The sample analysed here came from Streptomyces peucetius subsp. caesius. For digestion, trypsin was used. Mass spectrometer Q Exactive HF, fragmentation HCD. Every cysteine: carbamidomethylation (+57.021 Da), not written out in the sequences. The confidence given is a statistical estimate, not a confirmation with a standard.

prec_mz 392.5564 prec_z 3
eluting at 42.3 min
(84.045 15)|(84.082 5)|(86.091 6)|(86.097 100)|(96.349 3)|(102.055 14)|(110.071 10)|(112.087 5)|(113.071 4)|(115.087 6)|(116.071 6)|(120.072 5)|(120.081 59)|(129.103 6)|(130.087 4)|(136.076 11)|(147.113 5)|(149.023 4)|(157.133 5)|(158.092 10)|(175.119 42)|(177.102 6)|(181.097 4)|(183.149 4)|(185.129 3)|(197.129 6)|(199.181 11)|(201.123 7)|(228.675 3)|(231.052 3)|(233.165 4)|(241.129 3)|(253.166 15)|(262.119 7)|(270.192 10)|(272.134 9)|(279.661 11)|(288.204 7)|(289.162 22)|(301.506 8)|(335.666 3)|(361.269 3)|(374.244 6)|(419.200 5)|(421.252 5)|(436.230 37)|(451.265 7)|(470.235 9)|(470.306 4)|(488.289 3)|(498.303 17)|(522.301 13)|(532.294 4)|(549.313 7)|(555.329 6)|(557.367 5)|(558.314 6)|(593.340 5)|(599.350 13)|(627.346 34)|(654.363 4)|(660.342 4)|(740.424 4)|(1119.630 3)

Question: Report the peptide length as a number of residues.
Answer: The peptide is 9 residues long.

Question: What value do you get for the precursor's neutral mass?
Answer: 1174.647 Da, obtained as 3 × (m/z − 1.00728).

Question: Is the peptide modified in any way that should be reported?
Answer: No, none to report.

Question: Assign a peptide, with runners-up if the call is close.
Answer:
1) IRVEELFNR [very strong]

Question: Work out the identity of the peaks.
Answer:
| m/z | ion |
|---|---|
| 84.05 | immonium E-H2O |
| 86.10 | immonium L/I |
| 102.06 | immonium E |
| 112.09 | immonium R-NH3 |
| 120.08 | immonium F |
| 158.09 | y1-NH3 |
| 175.12 | y1 |
| 253.17 | b2-NH3 |
| 262.12 | internal FN |
| 270.19 | b2 |
| 272.13 | y2-NH3 |
| 289.16 | y2 |
| 419.20 | y3-NH3 |
| 436.23 | y3 |
| 470.31 | a4 |
| 498.30 | b4 |
| 549.31 | y4 |
| 599.35 | a5 |
| 627.35 | b5 |
| 660.34 | y5-H2O |
| 740.42 | b6 |

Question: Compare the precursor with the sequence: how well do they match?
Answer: Compared with the calculated m/z (392.5559), the error amounts to +1.3 ppm.

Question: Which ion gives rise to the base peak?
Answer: Peak m/z 86.097 -> immonium L/I: the immonium ion of leucine or isoleucine.

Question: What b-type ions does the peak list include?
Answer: b2, b4, b5 and b6.